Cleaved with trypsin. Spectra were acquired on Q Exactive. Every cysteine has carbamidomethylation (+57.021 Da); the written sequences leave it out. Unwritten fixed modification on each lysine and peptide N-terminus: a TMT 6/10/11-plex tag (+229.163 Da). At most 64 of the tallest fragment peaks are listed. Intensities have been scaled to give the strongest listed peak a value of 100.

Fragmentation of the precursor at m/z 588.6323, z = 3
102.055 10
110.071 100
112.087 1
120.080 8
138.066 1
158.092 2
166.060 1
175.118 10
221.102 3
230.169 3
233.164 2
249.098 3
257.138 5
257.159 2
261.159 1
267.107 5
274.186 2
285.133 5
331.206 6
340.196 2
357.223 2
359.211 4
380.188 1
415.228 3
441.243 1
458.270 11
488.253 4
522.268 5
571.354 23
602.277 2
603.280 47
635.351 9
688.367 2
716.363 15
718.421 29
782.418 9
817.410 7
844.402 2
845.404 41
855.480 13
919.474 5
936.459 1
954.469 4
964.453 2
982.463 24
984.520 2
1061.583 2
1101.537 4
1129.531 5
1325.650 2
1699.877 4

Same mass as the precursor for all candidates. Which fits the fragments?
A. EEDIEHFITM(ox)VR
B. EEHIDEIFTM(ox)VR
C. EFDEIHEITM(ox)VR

Answer: A
In terms of matched b and y ions, the counts are 13 for A, 7 for B and 6 for C.

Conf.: firm, 99%
Assigned peaks:
immonium E: 102.055
immonium H: 110.071
immonium R-NH3: 112.087
immonium F: 120.080
y1-NH3: 158.092
y1: 175.118
intact tag: 230.169
internal-FI-CO: 233.164
internal-EH-H2O: 249.098
internal-HF-CO: 257.138
y2-NH3: 257.159
internal-FI: 261.159
internal-EH: 267.107
y2: 274.186
internal-HF: 285.133
y3-CH4SO: 357.223
b1: 359.211
y4-CH4SO: 458.270
b2: 488.253
y4: 522.268
y5-CH4SO: 571.354
b3: 603.280
y5: 635.351
a4: 688.367
b4: 716.363
y6-CH4SO: 718.421
y6: 782.418
a5: 817.410
b5: 845.404
y7-CH4SO: 855.480
y7: 919.474
a6: 954.469
b6-H2O: 964.453
b6: 982.463
y8-CH4SO: 984.520
a7: 1101.537
b7: 1129.531
b9-H2O: 1325.650